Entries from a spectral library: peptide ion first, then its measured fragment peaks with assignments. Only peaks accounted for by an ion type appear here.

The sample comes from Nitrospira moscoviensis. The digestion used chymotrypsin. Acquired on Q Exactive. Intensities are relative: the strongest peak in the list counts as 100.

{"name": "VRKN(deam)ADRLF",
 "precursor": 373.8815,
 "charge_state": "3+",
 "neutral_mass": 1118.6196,
 "mz": [86.097,621.337,250.153,120.081,84.082,239.151,550.299,384.273,435.272,166.087,241.148,400.231,343.173,256.177,112.087,499.300,421.234,736.368,456.258,510.784,88.040,418.248],
 "RelativeIntensity": [100,66,64,42,41,30,23,23,20,18,15,15,15,12,8,8,6,6,5,5,4,4],
 "ion": ["L/I immonium","y5","b4++","F immonium","K-NH3 immonium","b2-NH3","y4","b3","y3","y1","b4-H2O++","int RKN(deam)","int ADR","b2","R-NH3 immonium","b4","b7++","y6","int ADRL","y8++","D immonium","y3-NH3"]}
Confidence: very strong, 99%

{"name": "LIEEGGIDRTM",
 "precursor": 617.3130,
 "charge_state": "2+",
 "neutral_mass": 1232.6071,
 "mz": [86.097,199.181,1007.448,749.362,227.176,878.405,407.208,522.236,102.056,243.134,692.342,989.442,241.082,259.093,215.139,231.098,635.319,356.220,860.397,143.118,1120.542,251.107,150.058,171.113,861.381,372.176,112.088,104.054,228.135,244.093,390.178],
 "RelativeIntensity": [100,82,30,28,26,18,14,10,7,6,6,6,6,4,4,4,4,3,3,3,2,2,2,2,1,1,1,1,1,1,1],
 "ion": ["L/I immonium","a2","y9","y7","b2","y8","y3","y4","E immonium","int IE","y6","y9-H2O","int EE-H2O","int EE","int IE-CO","int EE-CO","y5","b3","y8-H2O","int GI-CO","y10","y2","y1","int GI","y8-NH3","int IEE","R-NH3 immonium","M immonium","int GGI","int EGG","y3-NH3"]}
Confidence: very strong, 99%

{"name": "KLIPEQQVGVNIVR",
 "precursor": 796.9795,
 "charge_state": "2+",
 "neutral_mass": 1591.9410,
 "mz": [1238.689,337.260,355.271,657.404,1012.600,327.276,224.176,242.186,619.849,884.538,756.480,175.119,676.391,1141.619,1351.771,1464.868,355.163,483.223,338.242,112.087],
 "RelativeIntensity": [100,31,29,14,13,12,11,11,11,9,7,6,6,6,6,5,5,5,4,3],
 "ion": ["y11","b3-H2O","b3","y6","y9","a3","b2-H2O","b2","y11++","y8","y7","y1","y12++","y10","y12","y13","int PEQ","int PEQQ","b3-NH3","R-NH3 immonium"]}
Confidence: very strong, 99%

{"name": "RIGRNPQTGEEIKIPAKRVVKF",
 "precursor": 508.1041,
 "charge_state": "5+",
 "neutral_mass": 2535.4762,
 "mz": [619.817,472.807,555.296,740.406,676.359,944.606,651.432,531.635,529.348,490.774,242.187,611.305,504.900,294.182,504.699,847.554,593.397,464.297,299.183,580.336,796.945,411.738,610.806,667.349,462.263,187.071,433.631,505.098,787.947,552.365,776.523,453.295,315.540],
 "RelativeIntensity": [100,45,36,31,29,23,13,13,12,9,8,7,6,6,6,5,5,5,4,4,4,4,4,3,3,3,3,3,3,3,3,3,2],
 "ion": ["b11++","y8++","b10++","b13++","b12++","y8","int PAKRVV","b14+++","y9++","b9++","int IK","b11-NH3++","precursor-NH3^5 isotope","y2","precursor-NH3^5","y7","y10++","y8-NH3++","b5++","b5-NH3","b14++","b7++","b11-H2O++","b12-H2O++","b8++","int GE","y11+++","precursor-NH3^5 2nd isotope","b14-H2O++","int PAKRV","y6","int PAKR","y8+++"]}
Confidence: very strong, 99%

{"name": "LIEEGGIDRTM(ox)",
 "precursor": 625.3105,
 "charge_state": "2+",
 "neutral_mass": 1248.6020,
 "mz": [199.181,227.176,102.056,765.358,1023.443,701.355,538.229,894.397,104.053,830.403,166.053,708.334,423.203,356.220,359.203,112.088,644.333,228.135,876.381,651.313,203.103,88.040],
 "RelativeIntensity": [100,35,20,18,18,17,15,13,12,11,8,7,6,5,5,5,5,4,4,4,4,3],
 "ion": ["a2","b2","E immonium","y7","y9","y7-CH4SO","y4","y8","M immonium","y8-CH4SO","y1","y6","y3","b3","y3-CH4SO","R-NH3 immonium","y6-CH4SO","int GGI","y8-H2O","y5","y2-CH4SO","D immonium"]}
Confidence: very strong, 99%